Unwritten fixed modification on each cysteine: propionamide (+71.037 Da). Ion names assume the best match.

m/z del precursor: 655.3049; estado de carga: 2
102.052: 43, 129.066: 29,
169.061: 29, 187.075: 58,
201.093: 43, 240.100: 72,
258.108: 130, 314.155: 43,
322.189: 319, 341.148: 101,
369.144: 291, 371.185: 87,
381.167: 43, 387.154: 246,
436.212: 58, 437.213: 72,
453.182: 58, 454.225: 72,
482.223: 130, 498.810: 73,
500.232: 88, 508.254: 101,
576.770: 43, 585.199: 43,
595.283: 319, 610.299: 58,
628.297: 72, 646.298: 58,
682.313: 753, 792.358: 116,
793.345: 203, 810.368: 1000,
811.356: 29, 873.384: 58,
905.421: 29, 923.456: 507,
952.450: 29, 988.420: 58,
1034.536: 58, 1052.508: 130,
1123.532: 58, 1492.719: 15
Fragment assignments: {"int(GA)": 129.066, "b2-H2O": 169.061, "b3-H2O": 240.100, "b3": 258.108, "y2": 322.189, "b4-H2O": 369.144, "b4": 387.154, "y3": 437.213, "b5-H2O": 482.223, "b5": 500.232, "y4": 508.254, "y5": 595.283, "b6": 628.297, "prec-H2O(2+)": 646.298, "y6": 682.313, "y7-H2O": 792.358, "y7-NH3": 793.345, "y7": 810.368, "b9": 873.384, "y8": 923.456, "b10": 988.420, "y9": 1052.508, "y10": 1123.532}
Possible peptides:
  EGAEIQSSADFR [confident]
Modified residues: none | Calculated mass: 1308.5946 Da | Mass error: +0.5 ppm | Intensity explained: 83% | Neutral mass: 1308.595 Da

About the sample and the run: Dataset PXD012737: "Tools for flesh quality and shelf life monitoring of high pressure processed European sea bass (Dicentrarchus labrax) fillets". Organism of origin: Dicentrarchus labrax. The study tests how high pressure processing (600 MPa, 25 °C, 5 min) affects the quality and shelf life of European sea bass fillets stored at 2 °C, compared with unprocessed control fillets. Label-free SWATH-MS proteomics was run on pooled myofibrillar and sarcoplasmic protein extracts from control and processed fillets after short-term and long-term storage. Recorded for this sample: run type: pooled QC. Enzymatic digestion was performed using trypsin. Mass spectrometer used: TripleTOF 5600.